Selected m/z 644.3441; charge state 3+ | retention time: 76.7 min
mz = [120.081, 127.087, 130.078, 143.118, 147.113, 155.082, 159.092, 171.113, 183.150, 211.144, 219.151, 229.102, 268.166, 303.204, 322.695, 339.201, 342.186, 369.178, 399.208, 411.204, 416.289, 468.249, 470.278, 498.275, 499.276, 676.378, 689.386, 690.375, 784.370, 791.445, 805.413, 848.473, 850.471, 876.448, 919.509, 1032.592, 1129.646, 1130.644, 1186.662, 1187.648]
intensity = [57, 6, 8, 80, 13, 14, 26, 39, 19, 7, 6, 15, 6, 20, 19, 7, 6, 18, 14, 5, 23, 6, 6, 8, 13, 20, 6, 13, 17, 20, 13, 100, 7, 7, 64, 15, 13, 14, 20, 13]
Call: GIESVMGAGPLAGFPMLGVK 0.99
Mods: none
Molecular formula: C87H143N21O24S2
Calculated mass: 1930.0056 Da
Mass error: +2.5 ppm
Share of listed intensity explained: 82%
Protein match: Elongation factor G (fusA, Q57CQ5)
Protein positions: 547-566
Taxon: Brucella abortus
Precursor neutral mass: 1930.010 Da
Order taken from the database: G1-I2, E3-A8, P15-M16, G18-V19
Interpreted peaks:
120.081 → Imm-F
127.087 → int(GP-28)
143.118 → a2
147.113 → y1
155.082 → int(GP)
171.113 → b2
183.150 → int(PL-28)
211.144 → int(PL)
229.102 → int(PM)
268.166 → int(GPL)
303.204 → y3
322.695 → y6^2
339.201 → int(AGPL)
342.186 → int(PML)
369.178 → b4-18
399.208 → int(PMLG)
416.289 → y4
468.249 → b5-18
498.275 → int(PMLGV)
784.370 → b9-18
791.445 → y7
848.473 → y8
919.509 → y9
1032.592 → y10
1129.646 → y11
1130.644 → y11 M+1
1186.662 → y12

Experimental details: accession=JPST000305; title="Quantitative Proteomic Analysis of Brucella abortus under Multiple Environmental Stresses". Sample: Brucella abortus. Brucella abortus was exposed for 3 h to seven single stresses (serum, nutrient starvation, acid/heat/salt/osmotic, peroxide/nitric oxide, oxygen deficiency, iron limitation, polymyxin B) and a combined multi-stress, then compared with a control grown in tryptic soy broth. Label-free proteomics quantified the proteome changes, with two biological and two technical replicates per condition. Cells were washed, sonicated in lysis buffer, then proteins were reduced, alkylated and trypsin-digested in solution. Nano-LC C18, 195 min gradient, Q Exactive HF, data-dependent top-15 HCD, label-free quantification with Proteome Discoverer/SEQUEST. Recorded for this sample: strain: 104-M; material: cells. The digestion used trypsin.